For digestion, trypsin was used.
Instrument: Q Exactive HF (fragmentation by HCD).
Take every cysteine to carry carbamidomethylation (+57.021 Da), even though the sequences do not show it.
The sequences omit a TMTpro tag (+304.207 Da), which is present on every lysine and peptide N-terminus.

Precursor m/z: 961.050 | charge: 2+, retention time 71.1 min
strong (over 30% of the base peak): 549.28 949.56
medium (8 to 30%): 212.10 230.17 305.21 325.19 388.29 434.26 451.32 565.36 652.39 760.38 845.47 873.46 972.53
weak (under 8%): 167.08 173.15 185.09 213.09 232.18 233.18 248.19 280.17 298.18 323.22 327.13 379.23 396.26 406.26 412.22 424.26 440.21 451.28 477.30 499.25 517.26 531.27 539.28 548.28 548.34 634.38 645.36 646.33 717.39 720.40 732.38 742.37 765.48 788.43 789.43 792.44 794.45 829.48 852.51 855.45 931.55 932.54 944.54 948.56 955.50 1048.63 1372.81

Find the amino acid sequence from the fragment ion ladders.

Precursor neutral mass is 1920.085 Da (m/z 961.050, charge state 2+).

We read the y series from the C-terminus, starting from water plus a proton (19.018):
y1 451.32: +432.30 = K(+304.21)
y2 565.36: +114.04 = N
y3 652.39: +87.03 = S
y4 765.48: +113.09 = L/I
y5 852.51: +87.03 = S
y6 949.56: +97.05 = P
y7 1048.63: +99.07 = V
y? 1372.81: +324.18 = a stretch of undetermined residues
Delta (MH+ - last y): 548.28 = a gap (could be D + E, or M(+15.99) + P, after taking off the terminal +304.21, in either order)

The b ladder begins at 1.007 (a proton) and is read from the N-terminus:
b1 434.26: +433.25 = E with the terminal +304.21
b2 549.28: +115.02 = D
b3 646.33: +97.05 = P
b4 760.38: +114.05 = N
b5 873.46: +113.08 = L/I
b6 972.53: +99.07 = V

The matching peptide is EDPNLVPSISNK; 1920.081 Da is its calculated mass. The steps do not tell L from I, so the letters chosen there are not shown by the ladders.

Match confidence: confident
Explained peaks:
- 451.32: y1
- 565.36: y2
- 652.39: y3
- 765.48: y4
- 852.51: y5
- 949.56: y6
- 1048.63: y7
- 1372.81: y10
- 434.26: b1
- 549.28: b2
- 646.33: b3
- 760.38: b4
- 873.46: b5
- 972.53: b6
- 548.34: y2-NH3
- 634.38: y3-H2O
- 931.55: y6-H2O
- 932.54: y6-NH3
- 531.27: b2-H2O
- 742.37: b4-H2O
- 855.45: b5-H2O
- 955.50: b6-NH3
- 406.26: a1
- 732.38: a4
- 845.47: a5
- 944.54: a6
- 167.08: int PS-H2O
- 185.09: int PS
- 212.10: int PN
- 213.09: int DP
- 280.17: int PSI-H2O
- 298.18: int PSI
- 325.19: int PNL
- 327.13: int DPN
- 424.26: int PNLV
- 440.21: int DPNL
- 499.25: int PSISN
- 305.21: whole tag